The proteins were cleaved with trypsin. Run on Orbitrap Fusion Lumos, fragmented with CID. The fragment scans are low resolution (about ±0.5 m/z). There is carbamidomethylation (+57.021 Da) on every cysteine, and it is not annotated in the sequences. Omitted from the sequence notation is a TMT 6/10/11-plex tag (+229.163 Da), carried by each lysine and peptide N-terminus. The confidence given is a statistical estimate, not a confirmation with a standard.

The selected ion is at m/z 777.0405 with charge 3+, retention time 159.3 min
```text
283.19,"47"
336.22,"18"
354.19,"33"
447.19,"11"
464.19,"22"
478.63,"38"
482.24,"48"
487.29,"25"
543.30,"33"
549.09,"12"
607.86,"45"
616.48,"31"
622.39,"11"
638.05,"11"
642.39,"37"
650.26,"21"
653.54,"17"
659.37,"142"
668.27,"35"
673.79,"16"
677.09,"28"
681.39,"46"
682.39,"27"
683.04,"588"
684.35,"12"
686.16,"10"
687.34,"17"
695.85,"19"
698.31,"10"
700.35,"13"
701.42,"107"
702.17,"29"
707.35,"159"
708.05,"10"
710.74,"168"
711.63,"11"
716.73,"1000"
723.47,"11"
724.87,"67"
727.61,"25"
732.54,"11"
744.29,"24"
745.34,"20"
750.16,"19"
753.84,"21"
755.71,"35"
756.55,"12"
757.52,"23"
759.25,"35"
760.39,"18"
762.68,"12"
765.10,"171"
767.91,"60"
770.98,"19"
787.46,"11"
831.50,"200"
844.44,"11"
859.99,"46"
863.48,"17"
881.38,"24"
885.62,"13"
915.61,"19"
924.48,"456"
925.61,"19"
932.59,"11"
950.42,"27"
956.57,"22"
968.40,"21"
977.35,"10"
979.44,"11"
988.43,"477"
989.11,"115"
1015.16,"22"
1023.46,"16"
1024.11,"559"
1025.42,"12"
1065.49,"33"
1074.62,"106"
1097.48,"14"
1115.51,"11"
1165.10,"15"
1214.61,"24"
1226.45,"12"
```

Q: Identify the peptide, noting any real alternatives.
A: EALVDQAEEFSGRGEQATY
Confidence: near certain
Other possibilities: none close

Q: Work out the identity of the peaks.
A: 283.19: y2 | 354.19: y3 | 482.24: y4 | 668.27: y6 | 881.38: y8 | 968.40: y9 | 543.30: b3 | 642.39: b4 | 757.52: b5 | 956.57: b7 | 1214.61: b9 | 607.86: b9(2+) | 681.39: b10(2+) | 724.87: b11(2+) | 831.50: b13(2+) | 859.99: b14(2+) | 924.48: b15(2+) | 988.43: b16(2+) | 1024.11: b17(2+) | 1074.62: b18(2+) | 464.19: y4-H2O | 650.26: y6-H2O